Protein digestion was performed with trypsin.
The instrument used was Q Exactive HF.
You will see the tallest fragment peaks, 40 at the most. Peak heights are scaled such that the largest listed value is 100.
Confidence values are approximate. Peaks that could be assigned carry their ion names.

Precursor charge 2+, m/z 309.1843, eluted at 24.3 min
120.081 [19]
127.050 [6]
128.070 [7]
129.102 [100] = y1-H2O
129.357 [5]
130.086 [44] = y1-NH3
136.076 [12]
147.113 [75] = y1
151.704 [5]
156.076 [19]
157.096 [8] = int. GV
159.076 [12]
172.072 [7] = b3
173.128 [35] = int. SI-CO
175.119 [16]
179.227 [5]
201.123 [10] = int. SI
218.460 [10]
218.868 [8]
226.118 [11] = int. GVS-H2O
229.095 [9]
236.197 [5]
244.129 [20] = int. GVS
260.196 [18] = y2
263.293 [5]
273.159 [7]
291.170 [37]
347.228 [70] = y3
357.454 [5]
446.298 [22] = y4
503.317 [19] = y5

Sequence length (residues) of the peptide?
7 residues in total.

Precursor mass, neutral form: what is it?
Neutral mass = 2 × (m/z − 1.00728) = 616.354 Da.

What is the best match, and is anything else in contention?
GGGVSIK
ID confidence: high

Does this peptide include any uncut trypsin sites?
None were missed.

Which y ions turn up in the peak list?
y1, y2, y3, y4 and y5.

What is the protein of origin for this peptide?
Extracellular thaumatin domain protein (Aud_003262, A0A8H3S7X1, Aspergillus udagawae), residues 78 to 84 (not unique: other genes encoding it, 5).

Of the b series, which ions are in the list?
b3.